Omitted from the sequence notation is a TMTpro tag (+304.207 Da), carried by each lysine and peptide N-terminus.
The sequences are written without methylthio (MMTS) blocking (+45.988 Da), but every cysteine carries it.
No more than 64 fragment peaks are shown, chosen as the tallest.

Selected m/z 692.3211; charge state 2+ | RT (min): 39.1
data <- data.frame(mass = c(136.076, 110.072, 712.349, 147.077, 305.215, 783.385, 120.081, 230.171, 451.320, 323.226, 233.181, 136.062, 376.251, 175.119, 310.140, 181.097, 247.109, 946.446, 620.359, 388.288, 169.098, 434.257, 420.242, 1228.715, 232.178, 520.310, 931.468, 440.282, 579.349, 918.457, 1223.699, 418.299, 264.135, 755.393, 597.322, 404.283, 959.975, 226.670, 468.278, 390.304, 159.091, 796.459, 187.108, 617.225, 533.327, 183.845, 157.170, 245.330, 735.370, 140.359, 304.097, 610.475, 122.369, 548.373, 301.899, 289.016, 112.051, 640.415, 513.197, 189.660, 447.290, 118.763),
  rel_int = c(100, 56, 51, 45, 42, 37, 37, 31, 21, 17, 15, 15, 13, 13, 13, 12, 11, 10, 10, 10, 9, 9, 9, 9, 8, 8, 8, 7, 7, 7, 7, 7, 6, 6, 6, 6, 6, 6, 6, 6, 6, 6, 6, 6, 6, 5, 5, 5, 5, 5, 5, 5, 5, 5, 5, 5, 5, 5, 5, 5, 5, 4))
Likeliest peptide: YEDAYQYQ [confident]
Modifications: only the fixed ones | Calculated monoisotopic mass: 1382.6315 Da | Precursor mass error: -2.8 ppm | Bond coverage: 7 of 7 | Protein match: Regulator of nonsense transcripts 1 (UPF1, Q92900) | Position in protein: 296-303 | Organism: Homo sapiens | Cleavage: one end was not made by the enzyme | Residues the ladder does not order: none
Peak identities:
| m/z | ion |
|---|---|
| 147.08 | y1 |
| 310.14 | y2 |
| 468.28 | b1 |
| 597.32 | b2 |
| 712.35 | b3 |
| 783.39 | b4 |
| 946.45 | b5 |
| 440.28 | a1 |
| 755.39 | a4 |
| 918.46 | a5 |
| 136.08 | imm(Y) |
| 305.22 | tag ion |

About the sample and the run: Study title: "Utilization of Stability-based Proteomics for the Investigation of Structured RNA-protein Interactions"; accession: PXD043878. Source organism: Homo sapiens. Experimental condition: strain: LNCaP; material: nuclear lysate. Enzyme used for proteolysis: trypsin. Tandem mass spectra were obtained on Orbitrap Exploris 480 by means of HCD fragmentation.